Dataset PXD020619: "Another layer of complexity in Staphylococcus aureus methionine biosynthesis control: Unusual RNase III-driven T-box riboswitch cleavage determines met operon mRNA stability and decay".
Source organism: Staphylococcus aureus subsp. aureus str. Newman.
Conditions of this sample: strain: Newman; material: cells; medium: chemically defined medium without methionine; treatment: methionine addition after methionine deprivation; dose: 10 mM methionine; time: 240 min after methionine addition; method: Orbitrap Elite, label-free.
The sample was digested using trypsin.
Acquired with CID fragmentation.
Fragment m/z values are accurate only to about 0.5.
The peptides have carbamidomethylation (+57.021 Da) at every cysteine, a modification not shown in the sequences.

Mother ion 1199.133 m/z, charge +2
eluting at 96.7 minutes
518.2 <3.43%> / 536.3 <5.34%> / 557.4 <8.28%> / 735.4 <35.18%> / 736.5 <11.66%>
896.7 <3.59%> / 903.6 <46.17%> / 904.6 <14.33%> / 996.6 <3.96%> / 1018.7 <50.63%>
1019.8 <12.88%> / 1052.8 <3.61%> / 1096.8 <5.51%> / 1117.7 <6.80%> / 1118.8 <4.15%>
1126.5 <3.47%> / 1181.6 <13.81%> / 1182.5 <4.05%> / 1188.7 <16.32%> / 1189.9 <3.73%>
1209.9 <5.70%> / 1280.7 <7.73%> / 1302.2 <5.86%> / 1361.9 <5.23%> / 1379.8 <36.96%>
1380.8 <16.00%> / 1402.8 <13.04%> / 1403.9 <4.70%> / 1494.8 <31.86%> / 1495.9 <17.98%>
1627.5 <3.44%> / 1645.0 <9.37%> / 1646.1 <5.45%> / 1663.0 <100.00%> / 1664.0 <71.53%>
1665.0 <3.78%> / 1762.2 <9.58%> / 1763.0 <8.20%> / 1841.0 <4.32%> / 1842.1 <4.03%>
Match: AKADSYVPYTIAVN[+0.9840]GTSTPILSK [probable]
Molecular formula: C108H173N25O36 | Share of listed intensity explained: 91% | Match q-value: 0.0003 | Protein: 65 kDa membrane protein (NWMN_1872, A6QIG2) | Position in protein: 475-497 | Taxon: Staphylococcus aureus | Neutral mass: 2396.251 Da
Interpreted peaks:
557.4,y5
735.4,b7
736.5,b7 iso1
903.6,y9
904.6,y9 iso1
1018.7,y10
1019.8,y10 iso1
1096.8,b10
1117.7,y11
1118.8,y11 iso1
1188.7,y12
1189.9,y12 iso1
1209.9,b11
1280.7,b12
1361.9,b13-18
1379.8,b13
1380.8,b13 iso1
1402.8,y14
1403.9,y14 iso1
1494.8,b14
1495.9,b14 iso1
1645.0,y16-18
1646.1,y16-18 iso1
1663.0,y16
1664.0,y16 iso1
1762.2,y17
1763.0,y17 iso1
1841.0,b18
1842.1,b18 iso1